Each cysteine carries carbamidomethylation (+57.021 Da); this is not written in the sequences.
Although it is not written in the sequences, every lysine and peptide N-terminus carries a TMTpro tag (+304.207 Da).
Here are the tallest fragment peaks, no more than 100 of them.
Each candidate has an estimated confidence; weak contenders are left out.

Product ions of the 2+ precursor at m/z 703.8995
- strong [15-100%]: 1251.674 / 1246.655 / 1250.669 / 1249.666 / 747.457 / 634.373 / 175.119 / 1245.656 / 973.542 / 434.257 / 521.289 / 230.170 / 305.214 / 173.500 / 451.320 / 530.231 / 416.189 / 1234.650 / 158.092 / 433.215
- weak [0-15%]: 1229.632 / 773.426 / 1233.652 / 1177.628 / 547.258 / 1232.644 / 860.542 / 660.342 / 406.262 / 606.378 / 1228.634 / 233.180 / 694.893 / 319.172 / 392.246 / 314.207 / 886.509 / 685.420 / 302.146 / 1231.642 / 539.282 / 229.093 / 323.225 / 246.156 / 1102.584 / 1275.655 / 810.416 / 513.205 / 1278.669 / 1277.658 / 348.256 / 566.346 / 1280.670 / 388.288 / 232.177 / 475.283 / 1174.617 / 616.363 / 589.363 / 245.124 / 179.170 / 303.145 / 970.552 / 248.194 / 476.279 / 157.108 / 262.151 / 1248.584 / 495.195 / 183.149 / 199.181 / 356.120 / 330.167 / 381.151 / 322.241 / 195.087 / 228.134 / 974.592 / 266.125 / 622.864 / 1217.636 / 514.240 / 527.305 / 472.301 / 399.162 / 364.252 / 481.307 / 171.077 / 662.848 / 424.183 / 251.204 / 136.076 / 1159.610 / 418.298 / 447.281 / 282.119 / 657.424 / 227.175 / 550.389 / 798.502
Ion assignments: 175.12: y1, 262.15: y2, 319.17: y3, 433.22: y4, 547.26: y5, 660.34: y6, 773.43: y7, 886.51: y8, 973.54: y9, 434.26: b1, 521.29: b2, 634.37: b3, 747.46: b4, 860.54: b5, 974.59: b6, 157.11: y1-H2O, 158.09: y1-NH3, 245.12: y2-NH3, 302.15: y3-NH3, 416.19: y4-NH3, 530.23: y5-NH3, 616.36: b3-H2O, 406.26: a1, 606.38: a3, 694.89: prec-H2O²⁺, 314.21: internal-SIL, 305.21: whole tag
Match: ESILINNGSR [firm]
PTMs: only the fixed ones | Calculated monoisotopic mass: 1405.7850 Da | Explained intensity: 37% | Cleavages seen: 9 of 9 | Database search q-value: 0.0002 | Measured neutral mass: 1405.784 Da

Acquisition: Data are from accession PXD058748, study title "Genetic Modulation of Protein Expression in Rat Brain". The sample originates from Rattus norvegicus. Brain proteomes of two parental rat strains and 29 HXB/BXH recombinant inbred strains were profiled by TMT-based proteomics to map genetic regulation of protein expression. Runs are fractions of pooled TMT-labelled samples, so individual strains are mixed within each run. Sample details: material: whole brain. The protein sample was treated with trypsin for digestion. The fragmentation method was HCD, and the measurements were made on Orbitrap Fusion.